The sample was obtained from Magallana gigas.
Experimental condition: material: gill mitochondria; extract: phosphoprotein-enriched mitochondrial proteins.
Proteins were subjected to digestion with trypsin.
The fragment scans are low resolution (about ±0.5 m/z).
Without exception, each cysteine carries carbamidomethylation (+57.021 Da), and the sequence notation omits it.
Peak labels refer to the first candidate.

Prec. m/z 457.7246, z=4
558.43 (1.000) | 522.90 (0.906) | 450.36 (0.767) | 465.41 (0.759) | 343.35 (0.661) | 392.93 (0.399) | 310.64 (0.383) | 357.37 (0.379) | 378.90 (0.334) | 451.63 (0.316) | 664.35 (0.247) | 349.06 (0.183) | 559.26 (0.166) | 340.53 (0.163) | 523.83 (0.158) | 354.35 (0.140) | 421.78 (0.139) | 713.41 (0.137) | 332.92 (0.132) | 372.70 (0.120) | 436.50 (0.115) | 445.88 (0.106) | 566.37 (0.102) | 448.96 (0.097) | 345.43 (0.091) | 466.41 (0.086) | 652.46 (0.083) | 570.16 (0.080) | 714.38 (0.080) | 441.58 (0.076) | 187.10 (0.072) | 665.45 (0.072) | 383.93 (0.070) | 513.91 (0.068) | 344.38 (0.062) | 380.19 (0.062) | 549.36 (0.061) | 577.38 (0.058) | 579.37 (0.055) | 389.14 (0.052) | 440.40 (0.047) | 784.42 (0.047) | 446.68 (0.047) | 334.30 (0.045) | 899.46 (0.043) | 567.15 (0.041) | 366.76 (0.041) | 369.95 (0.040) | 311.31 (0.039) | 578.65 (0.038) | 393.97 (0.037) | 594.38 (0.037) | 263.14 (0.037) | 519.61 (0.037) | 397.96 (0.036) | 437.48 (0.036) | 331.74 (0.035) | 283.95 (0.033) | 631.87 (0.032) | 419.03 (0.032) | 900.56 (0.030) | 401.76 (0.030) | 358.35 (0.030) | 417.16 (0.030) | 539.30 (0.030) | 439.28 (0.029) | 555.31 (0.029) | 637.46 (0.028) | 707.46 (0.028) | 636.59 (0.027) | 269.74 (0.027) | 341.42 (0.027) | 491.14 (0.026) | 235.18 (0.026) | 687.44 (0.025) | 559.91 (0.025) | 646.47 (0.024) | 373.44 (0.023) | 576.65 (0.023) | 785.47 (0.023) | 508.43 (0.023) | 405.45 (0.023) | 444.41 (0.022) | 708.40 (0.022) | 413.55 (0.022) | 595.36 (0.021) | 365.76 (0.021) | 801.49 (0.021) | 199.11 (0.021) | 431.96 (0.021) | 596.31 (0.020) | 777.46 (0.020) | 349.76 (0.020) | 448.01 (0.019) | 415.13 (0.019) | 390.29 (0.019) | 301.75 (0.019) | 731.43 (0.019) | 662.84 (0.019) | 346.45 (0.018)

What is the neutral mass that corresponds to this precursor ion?
Neutral mass = 4 × (m/z − 1.00728) = 1826.869 Da.

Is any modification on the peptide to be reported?
No, none.

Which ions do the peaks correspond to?
- 731.43: y6
- 465.41: y8++
- 310.64: y8+++
- 522.90: y9++
- 349.06: y9+++
- 558.43: y10++
- 372.70: y10+++
- 421.78: y11+++
- 566.37: b4
- 357.37: b5++
- 784.42: b6
- 392.93: b6++
- 899.46: b7
- 450.36: b7++
- 713.41: b5 or y6-H2O
- 785.47: b6 M+1
- 900.56: b7 M+1

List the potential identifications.
* FRDFFADPTENANRK: firm, 99%

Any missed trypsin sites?
2 left uncut: after R2 and R14.

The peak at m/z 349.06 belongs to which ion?
m/z 349.06 = y9+++; the last 9 residues (DPTENANRK), charge 3+.